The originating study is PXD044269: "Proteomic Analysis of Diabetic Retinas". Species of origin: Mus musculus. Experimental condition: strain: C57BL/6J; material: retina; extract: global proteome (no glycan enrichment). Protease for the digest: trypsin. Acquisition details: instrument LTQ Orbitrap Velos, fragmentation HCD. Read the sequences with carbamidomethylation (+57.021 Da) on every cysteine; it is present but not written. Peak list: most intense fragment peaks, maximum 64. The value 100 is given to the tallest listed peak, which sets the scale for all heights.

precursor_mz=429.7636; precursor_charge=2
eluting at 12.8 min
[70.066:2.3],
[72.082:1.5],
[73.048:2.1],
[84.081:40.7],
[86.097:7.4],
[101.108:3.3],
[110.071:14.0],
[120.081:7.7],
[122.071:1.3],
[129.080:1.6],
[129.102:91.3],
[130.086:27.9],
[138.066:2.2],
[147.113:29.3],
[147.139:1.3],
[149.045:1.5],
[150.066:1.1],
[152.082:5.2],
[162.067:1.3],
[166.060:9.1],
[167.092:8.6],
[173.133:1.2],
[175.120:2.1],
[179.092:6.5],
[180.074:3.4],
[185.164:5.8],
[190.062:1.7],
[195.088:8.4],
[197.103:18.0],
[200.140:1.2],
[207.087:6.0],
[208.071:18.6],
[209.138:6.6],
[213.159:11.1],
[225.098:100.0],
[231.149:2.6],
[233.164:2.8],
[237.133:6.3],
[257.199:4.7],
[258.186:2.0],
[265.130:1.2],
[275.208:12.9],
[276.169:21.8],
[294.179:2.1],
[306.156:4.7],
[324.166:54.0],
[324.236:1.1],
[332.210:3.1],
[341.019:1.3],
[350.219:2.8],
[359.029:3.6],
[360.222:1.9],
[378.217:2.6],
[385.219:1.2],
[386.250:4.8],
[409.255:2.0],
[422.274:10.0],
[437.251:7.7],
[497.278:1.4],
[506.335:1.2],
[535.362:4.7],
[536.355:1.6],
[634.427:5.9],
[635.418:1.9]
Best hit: SHVIFKK
Est. probability: 99%
PTMs: none
Monoisotopic mass: 857.5123 Da
Precursor error: +0.4 ppm
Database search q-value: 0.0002
Protein match: S-arrestin (Sag, P20443)
Observed mass: 857.513 Da
Residues the ladder does not order: none
Ion assignments: 147.113 y1; 275.208 y2; 422.274 y3; 535.362 y4; 634.427 y5; 386.250 y6^2; 225.098 b2; 324.166 b3; 437.251 b4; 129.102 y1-18; 130.086 y1-17; 257.199 y2-18; 207.087 b2-18; 306.156 b3-18; 197.103 a2; 409.255 a4; 185.164 int VI-28; 209.138 int HV-28; 213.159 int VI; 237.133 int HV; 276.169 int FK; 350.219 int HVI; 72.082 imm(V); 84.081 imm(K-17); 86.097 imm(L/I); 101.108 imm(K); 110.071 imm(H); 120.081 imm(F)